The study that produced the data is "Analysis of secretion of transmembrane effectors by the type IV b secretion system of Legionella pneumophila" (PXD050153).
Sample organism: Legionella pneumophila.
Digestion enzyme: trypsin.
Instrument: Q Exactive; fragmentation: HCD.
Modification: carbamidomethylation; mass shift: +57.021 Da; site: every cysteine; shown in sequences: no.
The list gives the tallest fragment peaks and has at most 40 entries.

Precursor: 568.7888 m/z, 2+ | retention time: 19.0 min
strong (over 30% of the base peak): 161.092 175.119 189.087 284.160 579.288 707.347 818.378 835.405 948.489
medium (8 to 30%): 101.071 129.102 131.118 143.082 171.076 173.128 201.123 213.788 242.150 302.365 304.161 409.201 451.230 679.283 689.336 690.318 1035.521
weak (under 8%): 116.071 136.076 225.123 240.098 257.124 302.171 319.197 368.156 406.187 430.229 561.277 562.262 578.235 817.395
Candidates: {"TSLQQQFER": 0.99}
Mods: none
Chemical formula: C48H77N15O17
Calculated monoisotopic mass: 1135.5622 Da
Share of listed intensity explained: 84%
Bond coverage: 8 of 8
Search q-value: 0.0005
Source protein: Shikimate kinase (aroK, Q5ZX01)
Location: 107-115
Neutral mass: 1135.563 Da
Order not fixed by the main ion series: none
Explained peaks: y1+ (175.119); y2+ (304.161); y3+ (451.230); y4+ (579.288); y5+ (707.347); y6+ (835.405); y7+ (948.489); y8+ (1035.521); b2+ (189.087); b3+ (302.171); b4+ (430.229); y4-H2O+ (561.277); y4-NH3+ (562.262); y5-H2O+ (689.336); y5-NH3+ (690.318); y6-H2O+ (817.395); y6-NH3+ (818.378); y6-H2O++ (409.201); b2-H2O+ (171.076); b3-H2O+ (284.160); a2+ (161.092); int(SL-CO) (173.128); int(SL) (201.123); int(LQ) (242.150); int(QQ) (257.124); imm(Q) (101.071)